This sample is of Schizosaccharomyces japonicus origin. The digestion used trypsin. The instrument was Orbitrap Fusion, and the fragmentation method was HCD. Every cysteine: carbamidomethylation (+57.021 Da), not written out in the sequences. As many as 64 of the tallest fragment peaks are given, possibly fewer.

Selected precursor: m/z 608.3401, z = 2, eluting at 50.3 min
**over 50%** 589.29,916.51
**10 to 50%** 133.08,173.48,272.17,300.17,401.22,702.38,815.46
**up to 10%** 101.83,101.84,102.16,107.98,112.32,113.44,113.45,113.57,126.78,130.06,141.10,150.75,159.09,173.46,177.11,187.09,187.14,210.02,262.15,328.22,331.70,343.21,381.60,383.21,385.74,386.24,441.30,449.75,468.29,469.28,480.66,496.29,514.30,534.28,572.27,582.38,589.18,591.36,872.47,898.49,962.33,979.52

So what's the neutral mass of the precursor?
That works out to 1214.666 Da: (m/z − 1.00728) × 2.

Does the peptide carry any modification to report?
None to report.

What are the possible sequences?
1. LWTLLPTESR	99%

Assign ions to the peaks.
ion	m/z
W immonium	159.09
y2	262.15
a2	272.17
b2	300.17
internal TLL	328.22
b3-H2O	383.21
b3	401.22
y8-H2O^2+	449.75
b4-H2O	496.29
b4	514.30
y5-NH3	572.27
y5	589.29
y6	702.38
y7	815.46
y8	916.51